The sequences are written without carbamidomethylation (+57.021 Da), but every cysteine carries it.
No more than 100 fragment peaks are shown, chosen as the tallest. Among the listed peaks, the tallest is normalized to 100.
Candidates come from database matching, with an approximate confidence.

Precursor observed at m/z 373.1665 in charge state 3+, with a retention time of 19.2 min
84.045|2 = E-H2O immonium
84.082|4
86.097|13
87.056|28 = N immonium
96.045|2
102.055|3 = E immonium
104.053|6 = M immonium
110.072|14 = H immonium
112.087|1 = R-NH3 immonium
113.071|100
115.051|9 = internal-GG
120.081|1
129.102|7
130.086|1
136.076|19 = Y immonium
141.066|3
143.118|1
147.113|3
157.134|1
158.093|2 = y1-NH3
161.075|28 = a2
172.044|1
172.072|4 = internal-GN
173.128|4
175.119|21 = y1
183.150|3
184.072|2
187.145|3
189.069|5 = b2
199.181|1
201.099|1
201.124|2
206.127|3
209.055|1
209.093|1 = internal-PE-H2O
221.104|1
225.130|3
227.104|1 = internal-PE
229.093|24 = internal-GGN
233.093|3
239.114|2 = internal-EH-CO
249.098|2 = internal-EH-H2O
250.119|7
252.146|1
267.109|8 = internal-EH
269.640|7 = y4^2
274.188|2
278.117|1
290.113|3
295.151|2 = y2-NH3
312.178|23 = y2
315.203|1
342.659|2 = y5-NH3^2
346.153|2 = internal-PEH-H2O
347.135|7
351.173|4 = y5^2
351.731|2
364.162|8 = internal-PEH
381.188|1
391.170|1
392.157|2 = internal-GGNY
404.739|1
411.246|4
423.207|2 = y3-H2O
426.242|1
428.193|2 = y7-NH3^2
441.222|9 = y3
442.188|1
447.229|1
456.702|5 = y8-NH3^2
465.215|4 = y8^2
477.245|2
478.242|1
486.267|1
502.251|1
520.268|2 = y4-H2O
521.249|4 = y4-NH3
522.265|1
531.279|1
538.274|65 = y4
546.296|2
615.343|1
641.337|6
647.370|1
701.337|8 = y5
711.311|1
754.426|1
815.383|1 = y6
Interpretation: GMGGNYPEHR [0.99]
Modifications: none; Molecular formula: C46H68N16O15S; Calculated monoisotopic mass: 1116.4771 Da; Precursor error: +0.5 ppm; Matched intensity: 60%; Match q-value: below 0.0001; Order taken from the database: G1-M2

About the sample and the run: Organism: Burkholderia sp. H5.7(2011). Sample details: strain: SRS-46; genome: SAMN08567954; material: cells; treatment: untreated (no uranium); dose: 0 µM uranium; time: 1 day; medium: 4 M medium with 0.04% yeast extract. Enzymatic digestion was performed using trypsin. Measurements were performed with Q Exactive as the instrument.